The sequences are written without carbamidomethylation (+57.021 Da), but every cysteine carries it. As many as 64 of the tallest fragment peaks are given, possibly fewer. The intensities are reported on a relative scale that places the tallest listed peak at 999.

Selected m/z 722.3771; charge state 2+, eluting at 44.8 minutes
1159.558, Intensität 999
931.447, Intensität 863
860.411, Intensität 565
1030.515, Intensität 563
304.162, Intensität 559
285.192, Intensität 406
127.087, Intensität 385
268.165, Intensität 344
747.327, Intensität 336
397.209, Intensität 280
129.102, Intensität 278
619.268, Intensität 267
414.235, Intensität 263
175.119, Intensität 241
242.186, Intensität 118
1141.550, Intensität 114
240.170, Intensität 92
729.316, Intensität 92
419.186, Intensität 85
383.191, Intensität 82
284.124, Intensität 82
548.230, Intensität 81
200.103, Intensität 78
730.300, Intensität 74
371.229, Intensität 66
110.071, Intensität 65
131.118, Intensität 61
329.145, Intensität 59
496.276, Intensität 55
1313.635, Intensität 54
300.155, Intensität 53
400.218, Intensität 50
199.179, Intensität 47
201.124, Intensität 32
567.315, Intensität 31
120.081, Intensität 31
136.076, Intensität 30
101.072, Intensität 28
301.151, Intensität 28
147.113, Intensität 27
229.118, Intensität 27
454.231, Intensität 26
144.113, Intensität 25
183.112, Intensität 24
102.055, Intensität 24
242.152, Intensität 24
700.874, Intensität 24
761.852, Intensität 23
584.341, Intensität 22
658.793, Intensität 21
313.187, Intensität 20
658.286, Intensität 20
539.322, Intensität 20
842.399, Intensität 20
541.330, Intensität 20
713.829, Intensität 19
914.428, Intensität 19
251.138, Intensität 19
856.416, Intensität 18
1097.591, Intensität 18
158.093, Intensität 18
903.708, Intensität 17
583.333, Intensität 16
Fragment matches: y1 at 175.119, y2 at 304.162, y3 at 419.186, y4 at 548.230, y5 at 619.268, y6 at 747.327, y7 at 860.411, y8 at 931.447, y9 at 1030.515, y10 at 1159.558, b2 at 285.192, b3 at 414.235, b5 at 584.341, y1-NH3 at 158.093, y6-H2O at 729.316, y6-NH3 at 730.300, y7-H2O at 842.399, y8-NH3 at 914.428, y10-H2O at 1141.550, y11-NH3 at 1313.635, b2-NH3 at 268.165, b3-NH3 at 397.209, b4-NH3 at 496.276, b5-NH3 at 567.315, QA internal at 200.103, EV-CO internal at 201.124, EV internal at 229.118, LQ internal at 242.152, EVA internal at 300.155, K[Carbamyl]E internal at 301.151, ALQ internal at 313.187, QAE internal at 329.145, K[Carbamyl]EV internal at 400.218, Q immonium at 101.072, E immonium at 102.055
Sequences that fit:
1. LK[Carbamyl]EVALQAEDER: 90%
Elemental formula: C60H102N18O23
Calculated monoisotopic mass: 1442.7365 Da
Precursor error: +2.2 ppm
Protein match: Myosin motor domain-containing protein (DPMN_026642, A0A9D4RDQ0)
Position in protein: 1744-1755
Protein's organism: Dreissena polymorpha

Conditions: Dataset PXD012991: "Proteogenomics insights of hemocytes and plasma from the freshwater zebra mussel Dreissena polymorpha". The sample was taken from Dreissena polymorpha. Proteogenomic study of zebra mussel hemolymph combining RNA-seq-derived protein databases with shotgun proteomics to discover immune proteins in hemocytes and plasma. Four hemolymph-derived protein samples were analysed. Protease for the digest: trypsin. Instrument: Q Exactive.